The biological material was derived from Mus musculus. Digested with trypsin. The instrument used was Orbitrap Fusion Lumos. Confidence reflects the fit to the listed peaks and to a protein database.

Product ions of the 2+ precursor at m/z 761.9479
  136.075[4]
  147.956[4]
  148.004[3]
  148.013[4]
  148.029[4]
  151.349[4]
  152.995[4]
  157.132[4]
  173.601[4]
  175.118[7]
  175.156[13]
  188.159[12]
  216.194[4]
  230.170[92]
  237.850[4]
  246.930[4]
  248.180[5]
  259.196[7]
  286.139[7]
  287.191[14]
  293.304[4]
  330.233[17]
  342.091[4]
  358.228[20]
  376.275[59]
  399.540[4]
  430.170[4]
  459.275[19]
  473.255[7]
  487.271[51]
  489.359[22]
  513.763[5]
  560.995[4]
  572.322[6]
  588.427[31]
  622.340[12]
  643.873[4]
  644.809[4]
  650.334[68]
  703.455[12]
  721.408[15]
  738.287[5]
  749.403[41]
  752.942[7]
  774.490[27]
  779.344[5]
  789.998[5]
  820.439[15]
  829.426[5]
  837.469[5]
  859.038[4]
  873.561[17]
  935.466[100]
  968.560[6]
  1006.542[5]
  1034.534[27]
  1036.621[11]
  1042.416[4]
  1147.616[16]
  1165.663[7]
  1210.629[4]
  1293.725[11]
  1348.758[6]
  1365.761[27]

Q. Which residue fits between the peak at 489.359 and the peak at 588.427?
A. The gap comes to 99.068. The residue that fits is valine (V), residue mass 99.068.

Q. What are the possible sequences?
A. [+229.1629]-GAEYVADVLK[+229.1629]
How sure: 0.99
Other possibilities: none in contention

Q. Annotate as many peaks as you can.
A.
imm(Y): 136.075
cleaved tag: 230.170
a1+: 259.196
VAD internal: 286.139
b1+: 287.191
a2+: 330.233
b2+: 358.228
y1+: 376.275
a3+: 459.275
b3+: 487.271
y2+: 489.359
y3+: 588.427
a4+: 622.340
b4+: 650.334
y4+: 703.455
a5+: 721.408
b5+: 749.403
prec-H2O++: 752.942
y5+: 774.490
b6+: 820.439
y6+: 873.561
b7+: 935.466
a8+: 1006.542
b8+: 1034.534
y7+: 1036.621
b9+: 1147.616
y8+: 1165.663

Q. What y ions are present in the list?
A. y1, y2, y3, y4, y5, y6, y7 and y8.

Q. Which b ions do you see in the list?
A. b1, b2, b3, b4, b5, b6, b7, b8 and b9.

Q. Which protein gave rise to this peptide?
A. Scinderin (Scin, Q60604), residues 565 to 574.